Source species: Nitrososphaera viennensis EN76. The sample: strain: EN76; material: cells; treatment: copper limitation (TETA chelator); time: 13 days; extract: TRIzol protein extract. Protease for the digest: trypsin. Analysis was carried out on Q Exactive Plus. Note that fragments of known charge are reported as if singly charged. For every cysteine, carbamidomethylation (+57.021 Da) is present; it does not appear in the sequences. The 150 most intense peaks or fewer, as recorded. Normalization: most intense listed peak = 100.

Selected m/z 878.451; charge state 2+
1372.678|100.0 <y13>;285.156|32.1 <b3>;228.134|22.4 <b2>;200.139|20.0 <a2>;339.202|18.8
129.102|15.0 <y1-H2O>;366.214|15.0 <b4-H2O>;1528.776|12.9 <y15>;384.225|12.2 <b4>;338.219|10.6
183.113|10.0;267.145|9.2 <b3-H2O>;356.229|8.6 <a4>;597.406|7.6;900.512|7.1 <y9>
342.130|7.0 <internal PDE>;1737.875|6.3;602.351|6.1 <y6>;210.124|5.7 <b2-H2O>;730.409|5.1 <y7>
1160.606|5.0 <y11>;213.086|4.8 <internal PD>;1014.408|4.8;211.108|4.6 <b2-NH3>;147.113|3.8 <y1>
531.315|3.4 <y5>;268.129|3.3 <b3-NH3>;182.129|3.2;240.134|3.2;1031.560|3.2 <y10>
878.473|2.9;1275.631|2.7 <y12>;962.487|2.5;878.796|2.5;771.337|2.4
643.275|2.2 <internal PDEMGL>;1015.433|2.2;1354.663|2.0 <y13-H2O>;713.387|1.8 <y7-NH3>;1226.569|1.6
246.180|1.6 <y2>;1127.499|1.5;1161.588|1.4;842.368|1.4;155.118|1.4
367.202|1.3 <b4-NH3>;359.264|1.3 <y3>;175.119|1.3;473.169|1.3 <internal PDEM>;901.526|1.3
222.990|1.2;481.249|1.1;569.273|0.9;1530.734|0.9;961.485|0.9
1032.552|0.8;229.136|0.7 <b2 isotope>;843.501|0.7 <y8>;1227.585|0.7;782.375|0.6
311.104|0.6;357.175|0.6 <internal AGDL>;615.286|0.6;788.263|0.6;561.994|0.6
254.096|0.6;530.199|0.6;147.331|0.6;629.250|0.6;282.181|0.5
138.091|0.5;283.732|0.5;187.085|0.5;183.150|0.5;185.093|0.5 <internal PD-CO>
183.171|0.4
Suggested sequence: QVGVPDEMGLQAGDLVK
Probability correct: 0.99
Elemental formula: C75H126N20O26S; Monoisotopic mass: 1754.8873 Da; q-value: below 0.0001; From protein: RPA-like protein (NVIE_024700, A0A060HJJ6); Position in protein: 123-139; Protein's organism: Nitrososphaera viennensis; Stretches of unproven order: Q1-V2, G13-D14